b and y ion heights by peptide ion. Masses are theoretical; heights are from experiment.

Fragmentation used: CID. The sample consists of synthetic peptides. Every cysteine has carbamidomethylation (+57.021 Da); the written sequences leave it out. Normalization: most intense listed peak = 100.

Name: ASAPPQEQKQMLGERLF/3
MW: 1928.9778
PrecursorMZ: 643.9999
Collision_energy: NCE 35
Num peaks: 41
218.139 1 y(3)²⁺
230.114 1 b(3)
279.170 1 y(2)
311.171 1 y(5)²⁺
327.166 1 b(4)
367.713 1 y(6)²⁺
424.219 1 b(5)
433.234 1 y(7)²⁺
435.271 2 y(3)
469.241 1 b(9)²⁺
497.263 2 y(8)²⁺
533.270 3 b(10)²⁺
552.278 4 b(6)
561.310 9 y(9)²⁺
564.314 4 y(4)
598.790 7 b(11)²⁺
621.336 30 y(5)
625.340 7 y(10)²⁺
655.332 7 b(12)²⁺
681.320 2 b(7)
683.843 2 b(13)²⁺
689.861 2 y(11)²⁺
734.420 14 y(6)
748.364 2 b(14)²⁺
753.890 2 y(12)²⁺
802.417 25 y(13)²⁺
809.379 3 b(8)
826.415 2 b(15)²⁺
850.943 100 y(14)²⁺
865.460 6 y(7)
882.957 17 b(16)²⁺
886.462 26 y(15)²⁺
929.978 4 y(16)²⁺
937.474 2 b(9)
993.519 1 y(8)
1065.532 1 b(10)
1121.614 1 y(9)
1196.573 1 b(11)
1249.672 1 y(10)
1378.715 1 y(11)
1603.826 1 y(13)

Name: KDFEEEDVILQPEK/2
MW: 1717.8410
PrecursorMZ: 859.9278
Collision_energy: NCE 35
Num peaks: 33
244.129 1 b(2)
276.155 2 y(2)
373.208 76 y(3)
391.198 2 b(3)
447.180 1 b(7)²⁺
471.269 1 y(8)²⁺
501.267 8 y(4)
520.240 4 b(4)
553.256 2 b(9)²⁺
600.311 2 y(10)²⁺
609.798 1 b(10)²⁺
614.351 24 y(5)
649.283 6 b(5)
664.833 1 y(11)²⁺
673.827 1 b(11)²⁺
722.354 2 b(12)²⁺
727.435 29 y(6)
778.325 10 b(6)
795.880 2 y(13)²⁺
826.503 23 y(7)
893.352 18 b(7)
941.530 13 y(8)
992.421 23 b(8)
1070.573 12 y(9)
1105.505 34 b(9)
1199.615 14 y(10)
1218.589 39 b(10)
1328.658 13 y(11)
1346.647 100 b(11)
1443.700 2 b(12)
1475.726 9 y(12)
1572.743 5 b(13)
1590.753 16 y(13)

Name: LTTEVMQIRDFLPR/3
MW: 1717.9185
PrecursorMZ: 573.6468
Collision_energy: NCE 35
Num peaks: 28
175.119 1 y(1)
193.132 1 y(3)²⁺
215.139 7 b(2)
272.172 1 y(2)
316.187 1 b(3)
324.179 1 y(5)²⁺
385.256 1 y(3)
402.230 3 y(6)²⁺
445.229 2 b(4)
458.772 3 y(7)²⁺
522.801 5 y(8)²⁺
532.324 1 y(4)
536.795 3 b(9)²⁺
544.298 3 b(5)
588.321 18 y(9)²⁺
594.308 1 b(10)²⁺
637.856 20 y(10)²⁺
647.351 2 y(5)
667.842 1 b(11)²⁺
675.338 1 b(6)
702.377 13 y(11)²⁺
724.384 1 b(12)²⁺
752.901 100 y(12)²⁺
803.397 11 b(7)
803.424 11 y(13)²⁺
803.452 11 y(6)
916.481 1 b(8)
916.536 1 y(7)

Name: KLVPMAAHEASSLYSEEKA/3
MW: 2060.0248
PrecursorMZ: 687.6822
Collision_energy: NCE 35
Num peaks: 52
218.150 1 y(2)
242.186 2 b(2)
282.137 1 y(5)²⁺
285.178 1 b(5)²⁺
320.696 1 b(6)²⁺
341.255 7 b(3)
347.193 3 y(3)
356.215 1 b(7)²⁺
420.211 1 y(7)²⁺
424.744 6 b(8)²⁺
438.307 1 b(4)
476.235 2 y(4)
489.265 12 b(9)²⁺
507.243 1 y(9)²⁺
524.784 11 b(10)²⁺
563.267 7 y(5)
568.300 6 b(11)²⁺
569.348 2 b(5)
607.283 2 y(11)²⁺
611.816 5 b(12)²⁺
640.385 1 b(6)
668.358 10 b(13)²⁺
675.812 15 y(12)²⁺
711.331 7 y(13)²⁺
711.422 7 b(7)
726.330 12 y(6)
746.849 2 y(14)²⁺
749.890 13 b(14)²⁺
793.406 5 b(15)²⁺
812.370 2 y(15)²⁺
839.415 6 y(7)
848.481 6 b(8)
857.927 12 b(16)²⁺
860.896 100 y(16)²⁺
910.430 44 y(17)²⁺
922.448 33 b(17)²⁺
926.447 6 y(8)
966.972 51 y(18)²⁺
977.524 1 b(9)
986.496 1 b(18)²⁺
1013.479 9 y(9)
1048.561 1 b(10)
1084.516 10 y(10)
1135.593 1 b(11)
1213.558 6 y(11)
1222.625 1 b(12)
1335.709 1 b(13)
1350.617 1 y(12)
1421.654 1 y(13)
1492.691 1 y(14)
1498.772 1 b(14)
1720.785 1 y(16)

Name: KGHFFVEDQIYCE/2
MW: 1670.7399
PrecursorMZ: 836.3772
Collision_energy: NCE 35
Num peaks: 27
308.091 31 y(2)
323.183 2 b(3)
423.219 1 b(7)²⁺
470.251 7 b(4)
471.154 37 y(3)
544.762 4 b(9)²⁺
584.238 6 y(4)
601.304 18 b(10)²⁺
617.319 11 b(5)
682.835 35 b(11)²⁺
712.297 12 y(5)
716.388 28 b(6)
762.851 93 b(12)²⁺
772.330 3 y(12)²⁺
827.324 19 y(6)
845.430 10 b(7)
956.367 11 y(7)
960.457 28 b(8)
1055.435 7 y(8)
1088.516 19 b(9)
1201.600 100 b(10)
1202.503 47 y(9)
1349.572 4 y(10)
1364.663 84 b(11)
1486.631 4 y(11)
1524.694 1 b(12)
1543.652 2 y(12)

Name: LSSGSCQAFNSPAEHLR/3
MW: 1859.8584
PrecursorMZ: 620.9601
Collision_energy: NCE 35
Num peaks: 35
175.119 1 y(1)
201.123 4 b(2)
213.135 1 y(3)²⁺
288.155 2 b(3)
288.203 2 y(2)
313.174 1 y(5)²⁺
345.177 1 b(4)
361.701 4 y(6)²⁺
405.217 5 y(7)²⁺
425.262 2 y(3)
432.209 2 b(5)
462.238 6 y(8)²⁺
535.773 8 y(9)²⁺
554.305 45 y(4)
571.291 4 y(10)²⁺
592.240 3 b(6)
625.342 1 y(5)
635.320 3 y(11)²⁺
715.336 11 y(12)²⁺
720.298 2 b(7)
722.394 7 y(6)
758.852 6 y(13)²⁺
787.339 22 b(15)²⁺
787.362 22 y(14)²⁺
791.335 2 b(8)
809.426 6 y(7)
830.878 100 y(15)²⁺
874.394 30 y(16)²⁺
923.469 2 y(8)
938.404 2 b(9)
1052.447 1 b(10)
1070.538 1 y(9)
1139.479 1 b(11)
1141.575 1 y(10)
1236.531 1 b(12)

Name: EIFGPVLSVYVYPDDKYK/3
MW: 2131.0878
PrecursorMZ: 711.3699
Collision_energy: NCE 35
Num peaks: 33
219.639 1 y(3)²⁺
243.134 2 b(2)
310.176 1 y(2)
334.666 1 y(5)²⁺
383.193 1 y(6)²⁺
390.202 1 b(3)
438.271 1 y(3)
447.224 1 b(4)
464.724 1 y(7)²⁺
514.258 1 y(8)²⁺
544.277 1 b(5)
553.298 1 y(4)
595.790 1 y(9)²⁺
645.324 2 y(10)²⁺
668.325 1 y(5)
688.840 10 y(11)²⁺
745.382 26 y(12)²⁺
756.429 1 b(7)
765.378 1 y(6)
794.917 5 y(13)²⁺
843.443 98 y(14)²⁺
843.461 98 b(8)
871.954 100 y(15)²⁺
928.441 1 y(7)
942.529 1 b(9)
945.488 68 y(16)²⁺
993.498 1 b(17)²⁺
1002.030 1 y(17)²⁺
1027.510 1 y(8)
1190.573 1 y(9)
1204.661 1 b(11)
1289.641 1 y(10)
1489.757 1 y(12)

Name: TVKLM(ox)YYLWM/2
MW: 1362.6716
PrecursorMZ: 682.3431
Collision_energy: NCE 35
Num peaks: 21
201.123 1 b(2)
295.173 2 b(5)²⁺
329.218 5 b(3)
336.138 36 y(2)
442.302 5 b(4)
449.222 8 y(3)
458.236 4 b(7)²⁺
514.778 5 b(8)²⁺
582.285 7 y(8)²⁺
589.338 32 b(5)
607.818 100 b(9)²⁺
612.285 16 y(4)
631.819 15 y(9)²⁺
752.401 16 b(6)
775.348 15 y(5)
915.464 22 b(7)
922.384 5 y(6)
1028.548 91 b(8)
1035.468 13 y(7)
1163.563 19 y(8)
1214.628 17 b(9)

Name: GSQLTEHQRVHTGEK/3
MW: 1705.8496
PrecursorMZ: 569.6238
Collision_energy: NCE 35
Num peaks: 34
167.092 1 y(3)²⁺
273.119 6 b(3)
276.155 1 y(2)
333.177 2 y(3)
335.680 1 y(6)²⁺
377.180 1 b(7)²⁺
386.203 4 b(4)
413.730 3 y(7)²⁺
434.225 5 y(4)
441.209 1 b(8)²⁺
477.759 12 y(8)²⁺
487.251 2 b(5)
519.260 5 b(9)²⁺
546.289 24 y(9)²⁺
571.283 1 y(5)
610.810 19 y(10)²⁺
616.294 1 b(6)
637.323 5 b(11)²⁺
661.334 100 y(11)²⁺
670.352 2 y(6)
687.847 2 b(12)²⁺
716.358 1 b(13)²⁺
717.876 98 y(12)²⁺
753.353 4 b(7)
780.879 38 b(14)²⁺
781.905 19 y(13)²⁺
825.421 1 y(14)²⁺
826.453 1 y(7)
881.411 1 b(8)
954.512 1 y(8)
1037.512 1 b(9)
1091.570 1 y(9)
1136.581 1 b(10)
1434.745 1 y(12)

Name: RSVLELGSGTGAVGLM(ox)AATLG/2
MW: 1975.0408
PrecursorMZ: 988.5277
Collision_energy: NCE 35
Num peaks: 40
290.171 3 y(3)
343.209 4 b(3)
361.208 1 y(4)
432.245 7 y(5)
456.293 8 b(4)
529.285 3 b(11)²⁺
579.281 12 y(6)
585.336 33 b(5)
614.338 2 b(13)²⁺
692.365 8 y(7)
698.420 41 b(6)
699.391 12 b(15)²⁺
749.386 13 y(8)
755.441 21 b(7)
808.427 27 b(17)²⁺
842.473 25 b(8)
848.455 21 y(9)
894.470 78 b(19)²⁺
899.495 27 b(9)
919.492 30 y(10)
951.012 100 b(20)²⁺
976.513 9 y(11)
1000.542 14 b(10)
1057.564 10 b(11)
1077.561 7 y(12)
1128.601 32 b(12)
1134.582 12 y(13)
1221.614 6 y(14)
1227.669 95 b(13)
1278.636 21 y(15)
1284.691 11 b(14)
1391.720 14 y(16)
1397.775 29 b(15)
1520.762 6 y(17)
1544.810 17 b(16)
1615.847 5 b(17)
1633.847 5 y(18)
1686.884 7 b(18)
1732.915 2 y(19)
1819.947 1 y(20)